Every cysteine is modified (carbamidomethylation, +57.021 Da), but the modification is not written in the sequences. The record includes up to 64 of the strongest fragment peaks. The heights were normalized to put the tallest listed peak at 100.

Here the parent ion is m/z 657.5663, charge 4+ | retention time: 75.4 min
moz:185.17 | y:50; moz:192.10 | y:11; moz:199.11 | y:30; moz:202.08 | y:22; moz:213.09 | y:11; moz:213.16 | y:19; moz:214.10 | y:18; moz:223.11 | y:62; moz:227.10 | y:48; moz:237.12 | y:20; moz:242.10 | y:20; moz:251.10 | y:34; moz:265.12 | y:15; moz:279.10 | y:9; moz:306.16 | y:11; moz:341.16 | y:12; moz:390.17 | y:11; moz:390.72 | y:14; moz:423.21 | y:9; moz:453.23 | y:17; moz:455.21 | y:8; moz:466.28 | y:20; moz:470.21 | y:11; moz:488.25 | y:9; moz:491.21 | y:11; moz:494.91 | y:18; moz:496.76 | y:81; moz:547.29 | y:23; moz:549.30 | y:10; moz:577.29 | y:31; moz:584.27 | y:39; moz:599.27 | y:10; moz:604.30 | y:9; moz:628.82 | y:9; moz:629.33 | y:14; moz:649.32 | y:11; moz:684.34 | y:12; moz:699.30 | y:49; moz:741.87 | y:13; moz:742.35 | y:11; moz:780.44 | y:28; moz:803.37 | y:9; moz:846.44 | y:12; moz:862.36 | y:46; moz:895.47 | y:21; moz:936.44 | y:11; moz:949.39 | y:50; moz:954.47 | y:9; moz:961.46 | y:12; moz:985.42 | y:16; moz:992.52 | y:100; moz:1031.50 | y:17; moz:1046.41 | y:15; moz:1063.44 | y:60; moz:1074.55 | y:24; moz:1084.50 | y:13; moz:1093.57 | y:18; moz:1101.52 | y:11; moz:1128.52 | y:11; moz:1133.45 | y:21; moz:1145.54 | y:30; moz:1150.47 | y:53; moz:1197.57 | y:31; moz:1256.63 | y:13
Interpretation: GPWVHPEIDNPEYTPDSNLYKR [0.90]
Modifications: none
Molecular formula: C119H171N31O37
Calculated monoisotopic mass: 2626.2452 Da
Protein match: Calreticulin (crt, Q7Z1E6)
Species: Bombyx mori
Precursor neutral mass: 2626.236 Da
Order not shown by the fragments: G1-W3, V4-H5, P6-D9, P11-E12, S17-L19, Y20-R22
Annotation: 466.28 [y(3)] | 780.44 [y(6)] | 390.72 [y(6)++] | 895.47 [y(7)] | 992.52 [y(8)] | 496.76 [y(8)++] | 1093.57 [y(9)] | 547.29 [y(9)++] | 1256.63 [y(10)] | 628.82 [y(10)++] | 741.87 [y(12)++] | 494.91 [y(12)+++] | 684.34 [y(17)+++] | 341.16 [b(3)] | 577.29 [b(5)] | 1031.50 [b(9)] | 1145.54 [b(10)] | 488.25 [y(8)-NH3++] | 1128.52 [b(10)-NH3] | 549.30 [a(5)] | 390.17 [int(PEY)] | 423.21 [int(WVH)] | 455.21 [int(PEID)] | 491.21 [int(PEYT)] | 629.33 [y(10)++ iso1]
Probably co-isolated: YSNSYDMFMR, charge 2, m/z 657.27; its peaks: 251.10 [b(2)] | 306.16 [y(2)] | 453.23 [y(3)] | 584.27 [y(4)] | 699.30 [y(5)] | 862.36 [y(6)] | 949.39 [y(7)] | 1063.44 [y(8)] | 1150.47 [y(9)]

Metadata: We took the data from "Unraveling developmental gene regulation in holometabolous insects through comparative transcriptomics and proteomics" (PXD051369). Species: Bombyx mori. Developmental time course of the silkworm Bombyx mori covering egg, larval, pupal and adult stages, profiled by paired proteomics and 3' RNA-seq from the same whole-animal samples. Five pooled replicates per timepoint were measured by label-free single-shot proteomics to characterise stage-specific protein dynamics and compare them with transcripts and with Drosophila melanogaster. The sample: material: whole animal; time: pupa, day 3 post-pupation; stage: pupa. Digestion was done with trypsin. Acquired on Orbitrap Exploris 480 with HCD.